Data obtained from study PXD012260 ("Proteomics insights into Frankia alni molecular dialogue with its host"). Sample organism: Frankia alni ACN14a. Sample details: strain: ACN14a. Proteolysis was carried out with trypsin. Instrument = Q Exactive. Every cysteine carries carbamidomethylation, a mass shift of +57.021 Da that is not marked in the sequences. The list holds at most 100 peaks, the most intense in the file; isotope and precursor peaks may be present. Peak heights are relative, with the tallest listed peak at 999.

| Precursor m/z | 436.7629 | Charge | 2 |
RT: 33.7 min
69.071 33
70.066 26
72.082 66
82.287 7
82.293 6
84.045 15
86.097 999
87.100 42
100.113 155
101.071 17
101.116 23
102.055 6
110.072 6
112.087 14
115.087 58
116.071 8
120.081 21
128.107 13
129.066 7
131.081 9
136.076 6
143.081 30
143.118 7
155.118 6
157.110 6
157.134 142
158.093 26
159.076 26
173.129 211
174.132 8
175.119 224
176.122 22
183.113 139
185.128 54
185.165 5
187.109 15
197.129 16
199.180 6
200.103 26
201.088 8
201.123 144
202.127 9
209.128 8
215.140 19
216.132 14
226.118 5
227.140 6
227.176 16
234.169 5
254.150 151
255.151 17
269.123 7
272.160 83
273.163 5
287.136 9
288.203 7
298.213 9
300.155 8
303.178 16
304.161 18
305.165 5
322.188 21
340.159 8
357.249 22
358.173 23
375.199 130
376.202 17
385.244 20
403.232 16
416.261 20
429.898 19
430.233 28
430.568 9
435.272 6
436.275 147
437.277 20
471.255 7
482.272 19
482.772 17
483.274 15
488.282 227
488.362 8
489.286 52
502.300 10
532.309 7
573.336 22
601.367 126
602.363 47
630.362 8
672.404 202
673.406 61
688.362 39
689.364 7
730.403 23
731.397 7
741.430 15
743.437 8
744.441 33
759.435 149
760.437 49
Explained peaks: 86.097 -> Imm-L/I, 488.282 -> y4, 175.119 -> y1, 173.129 -> a2, 672.404 -> y6, 254.150 -> b3-18, 759.435 -> y7, 201.123 -> b2, 183.113 -> b2-18, 375.199 -> y3, 601.367 -> y5, 272.160 -> b3, 673.406 -> y6 isotope, 489.286 -> y4 isotope, 760.437 -> y7 isotope, 87.100 -> Imm-L/I isotope, 158.093 -> y1-17, 159.076 -> internal SA, 358.173 -> y3-17, 176.122 -> y1 isotope, 357.249 -> a4, 385.244 -> b4, 304.161 -> y2, 255.151 -> b3-18 isotope, 376.202 -> y3 isotope, 227.176 -> internal LL, 84.045 -> Imm-E-18, 741.430 -> y7-18, 112.087 -> Imm-R-17, 287.136 -> y2-17, 131.081 -> internal SA-28, 298.213 -> internal ALL, 202.127 -> b2 isotope, 201.088 -> internal AE, 174.132 -> a2 isotope, 471.255 -> y4-17, 199.180 -> internal LL-28, 157.110 -> y1-18, 102.055 -> Imm-E, 305.165 -> y2 isotope, 273.163 -> b3 isotope
Proposed peptide: ISALLAER
Conf.: very high
Monoisotopic mass: 871.5127 Da; Precursor mass error: -1.7 ppm; Bond coverage: 7 of 7; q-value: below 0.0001; Precursor neutral mass: 871.511 Da; Order taken from the database: none
Further peaks fit a co-eluting peptide: AIDAVLDR (2+, m/z 436.74): 185.128 -> b2, 300.155 -> b3, 403.232 -> y3, 502.300 -> y4, 573.336 -> y5, 688.362 -> y6